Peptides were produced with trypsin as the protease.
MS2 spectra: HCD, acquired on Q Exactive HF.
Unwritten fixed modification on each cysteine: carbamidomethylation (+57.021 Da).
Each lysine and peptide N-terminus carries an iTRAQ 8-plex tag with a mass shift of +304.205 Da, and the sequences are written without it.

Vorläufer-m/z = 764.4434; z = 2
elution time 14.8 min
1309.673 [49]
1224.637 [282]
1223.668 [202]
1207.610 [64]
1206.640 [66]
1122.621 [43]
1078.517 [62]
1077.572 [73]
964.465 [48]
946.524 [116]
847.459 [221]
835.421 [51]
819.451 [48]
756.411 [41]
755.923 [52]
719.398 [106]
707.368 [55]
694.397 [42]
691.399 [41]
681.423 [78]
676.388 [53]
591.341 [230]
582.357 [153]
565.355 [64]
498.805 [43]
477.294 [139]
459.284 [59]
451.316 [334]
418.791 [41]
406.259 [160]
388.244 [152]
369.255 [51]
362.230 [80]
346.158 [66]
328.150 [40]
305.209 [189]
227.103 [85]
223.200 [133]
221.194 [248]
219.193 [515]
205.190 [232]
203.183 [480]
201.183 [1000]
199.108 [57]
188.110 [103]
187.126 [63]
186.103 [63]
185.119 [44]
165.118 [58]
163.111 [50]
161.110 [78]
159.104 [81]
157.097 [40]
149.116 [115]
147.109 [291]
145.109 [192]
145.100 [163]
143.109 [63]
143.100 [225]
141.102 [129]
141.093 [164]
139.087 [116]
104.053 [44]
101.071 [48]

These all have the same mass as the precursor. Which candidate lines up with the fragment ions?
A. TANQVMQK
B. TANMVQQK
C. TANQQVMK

Option C. The matched b and y ions number 7 for A, 6 for B and 11 for C.

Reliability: near certain, 99%
Assigned peaks:
mz,ion
451.316,y1
591.341,b3
847.459,b5
305.209,intact tag
406.259,b1
582.357,y2
477.294,b2
946.524,b6
719.398,b4
681.423,y3
1077.572,b7
459.284,b2-H2O
755.923,parent-NH3++
101.071,immonium Q
104.053,immonium M
1122.621,y7
691.399,a4